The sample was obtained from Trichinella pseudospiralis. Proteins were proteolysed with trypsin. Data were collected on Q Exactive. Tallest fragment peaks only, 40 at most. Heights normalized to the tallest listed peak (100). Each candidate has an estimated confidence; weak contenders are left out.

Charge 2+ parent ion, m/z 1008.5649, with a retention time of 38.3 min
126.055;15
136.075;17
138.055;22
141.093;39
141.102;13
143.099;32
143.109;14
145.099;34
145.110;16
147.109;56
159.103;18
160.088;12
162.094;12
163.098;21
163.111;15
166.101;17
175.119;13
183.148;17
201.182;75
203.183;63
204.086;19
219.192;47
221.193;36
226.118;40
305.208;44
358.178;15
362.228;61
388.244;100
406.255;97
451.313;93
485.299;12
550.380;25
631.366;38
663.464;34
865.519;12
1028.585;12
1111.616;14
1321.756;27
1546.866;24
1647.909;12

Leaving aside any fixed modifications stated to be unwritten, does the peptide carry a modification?
Yes, the peptide carries an iTRAQ 8-plex tag on the N-terminus, oxidation on M6 and an iTRAQ 8-plex tag on K12.

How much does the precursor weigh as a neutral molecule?
By the relation M = (m/z − 1.00728) × 2, M is 2015.115 Da.

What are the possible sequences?
[iTRAQ8plex]-TPQPIM[Oxidation]YSDLVK[iTRAQ8plex]
Assignment confidence: confident, 99%

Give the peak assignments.
136.075 is immonium Y, 305.208 is intact tag, 358.178 is int. PIM[Oxidation], 406.255 is b1, 451.313 is y1, 485.299 is b2-H2O, 550.380 is y2, 631.366 is b3, 663.464 is y3, 865.519 is y5, 1028.585 is y6, 1111.616 is y7-CH4SO, 1321.756 is y9-CH4SO, 1546.866 is y11-CH4SO

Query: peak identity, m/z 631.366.
Peak at m/z 631.366, assigned b3: the first 3 residues (TPQ), charge 1+.

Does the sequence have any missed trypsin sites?
Zero missed sites.

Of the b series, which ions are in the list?
b1 and b3.

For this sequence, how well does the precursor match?
A theoretical m/z of 1008.5684 puts the error at -3.5 ppm.